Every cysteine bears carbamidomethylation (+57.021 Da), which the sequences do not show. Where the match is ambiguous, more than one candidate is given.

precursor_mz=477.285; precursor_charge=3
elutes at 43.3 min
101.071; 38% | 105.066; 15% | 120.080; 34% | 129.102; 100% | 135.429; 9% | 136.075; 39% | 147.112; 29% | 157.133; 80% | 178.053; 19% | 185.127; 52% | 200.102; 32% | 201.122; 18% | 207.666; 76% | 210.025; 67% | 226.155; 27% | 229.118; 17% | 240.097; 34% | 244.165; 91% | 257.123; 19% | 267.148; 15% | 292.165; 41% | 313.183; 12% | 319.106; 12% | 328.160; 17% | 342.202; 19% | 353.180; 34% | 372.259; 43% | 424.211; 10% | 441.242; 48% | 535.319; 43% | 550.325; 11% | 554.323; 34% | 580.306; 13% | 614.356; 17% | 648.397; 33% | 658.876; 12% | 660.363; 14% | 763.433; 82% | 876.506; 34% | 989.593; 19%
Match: LAQQLLDLYKPK
Confidence: 99%
Could also be: none
Elemental formula: C67H112N16O18 | Monoisotopic mass: 1428.8341 Da | Bonds covered: 11 of 11 | Source protein: ATPase (RAM_06020, A0A9R0NS93) | Stretches of unproven order: none
Peaks accounted for:
y1	147.112
y2	244.165
y3	372.259
y4	535.319
y5	648.397
y6	763.433
y7	876.506
y8	989.593
y11 2+	658.876
b2	185.127
b3	313.183
b4	441.242
b5	554.323
y1-H2O	129.102
y2-H2O	226.155
y9-H2O 2+	550.325
y10-H2O 2+	614.356
b4-NH3	424.211
a2	157.133
internal-AQ	200.102
internal-LD-CO	201.122
internal-LD	229.118
internal-QQ	257.123
internal-YK	292.165
internal-AQQ	328.160
internal-LLD	342.202
immonium Q	101.071
immonium Y	136.075

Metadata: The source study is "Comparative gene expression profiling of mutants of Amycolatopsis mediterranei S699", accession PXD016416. The sample was sourced from Amycolatopsis mediterranei S699. For digestion, trypsin was used. Acquired on Q Exactive.